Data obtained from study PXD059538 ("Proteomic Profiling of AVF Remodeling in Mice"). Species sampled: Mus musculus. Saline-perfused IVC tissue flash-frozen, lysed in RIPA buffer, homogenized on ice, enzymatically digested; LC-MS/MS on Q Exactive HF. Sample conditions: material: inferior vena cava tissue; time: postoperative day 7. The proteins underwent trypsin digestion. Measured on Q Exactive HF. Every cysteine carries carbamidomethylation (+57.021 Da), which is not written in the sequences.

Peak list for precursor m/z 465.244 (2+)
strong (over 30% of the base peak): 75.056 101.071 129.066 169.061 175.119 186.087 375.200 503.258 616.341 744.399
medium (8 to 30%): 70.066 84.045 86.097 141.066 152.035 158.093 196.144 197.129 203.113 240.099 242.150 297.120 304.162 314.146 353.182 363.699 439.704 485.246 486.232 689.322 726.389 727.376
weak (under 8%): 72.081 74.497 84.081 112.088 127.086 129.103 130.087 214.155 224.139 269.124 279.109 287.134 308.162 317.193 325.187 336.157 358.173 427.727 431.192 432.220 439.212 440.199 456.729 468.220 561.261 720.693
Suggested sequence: GQQLQAER 0.99
Modifications: none
Formula: C37H64N14O14
Calculated monoisotopic mass: 928.4726 Da
Share of listed intensity explained: 71%
Observed mass: 928.473 Da
Order taken from the database: G1-Q2
Interpreted peaks: 84.045 is immonium E-H2O | 86.097 is immonium L/I | 101.071 is immonium Q | 112.088 is immonium R-NH3 | 158.093 is a2+ | 169.061 is b2-NH3+ | 175.119 is y1+ | 186.087 is b2+ | 287.134 is y2-NH3+ | 297.120 is b3-NH3+ | 304.162 is y2+ | 314.146 is b3+ | 358.173 is y3-NH3+ | 363.699 is y6-H2O++ | 375.200 is y3+ | 427.727 is y7-H2O++ | 456.729 is precursor-NH3++ | 485.246 is y4-H2O+ | 486.232 is y4-NH3+ | 503.258 is y4+ | 616.341 is y5+ | 726.389 is y6-H2O+ | 727.376 is y6-NH3+ | 744.399 is y6+
Likely co-fragmented peptide: QLQEDAAR, charge 2, m/z 465.74; its peaks: 242.150 is b2+ | 317.193 is y3+ | 432.220 is y4+ | 561.261 is y5+ | 689.322 is y6+